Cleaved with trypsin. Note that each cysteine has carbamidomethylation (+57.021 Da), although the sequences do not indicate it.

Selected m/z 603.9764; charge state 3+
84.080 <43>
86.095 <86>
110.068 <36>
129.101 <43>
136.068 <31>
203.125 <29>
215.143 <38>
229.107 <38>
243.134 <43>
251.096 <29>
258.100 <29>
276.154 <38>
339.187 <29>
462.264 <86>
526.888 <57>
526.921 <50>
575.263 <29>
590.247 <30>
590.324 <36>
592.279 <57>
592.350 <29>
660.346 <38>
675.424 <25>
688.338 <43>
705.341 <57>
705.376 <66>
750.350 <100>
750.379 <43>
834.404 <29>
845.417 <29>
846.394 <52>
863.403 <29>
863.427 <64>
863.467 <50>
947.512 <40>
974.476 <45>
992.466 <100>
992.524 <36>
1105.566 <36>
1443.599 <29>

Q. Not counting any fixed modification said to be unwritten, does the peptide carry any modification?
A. None.

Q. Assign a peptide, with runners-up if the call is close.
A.
1. DYKNAIIELCQSVEK (prob. 0.99)

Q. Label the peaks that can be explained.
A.
- y2+, 276.154
- y4+, 462.264
- y5+, 590.324
- y6+, 750.350
- y7+, 863.427
- y8+, 992.466
- y9+, 1105.566
- b5+, 592.279
- b6+, 705.376
- y7-H2O+, 845.417
- y7-NH3+, 846.394
- y8-H2O+, 974.476
- b6-NH3+, 688.338
- IE-CO internal, 215.143
- IE internal, 243.134
- imm K-NH3, 84.080
- imm L/I, 86.095

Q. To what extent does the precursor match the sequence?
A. The expected m/z is 603.9732, making the error +5.3 ppm.

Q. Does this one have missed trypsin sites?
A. The enzyme failed to cut after K3, giving a count of 1.

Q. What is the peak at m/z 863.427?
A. m/z 863.427, ion y7+, the last 7 residues (LCQSVEK), charge 1+.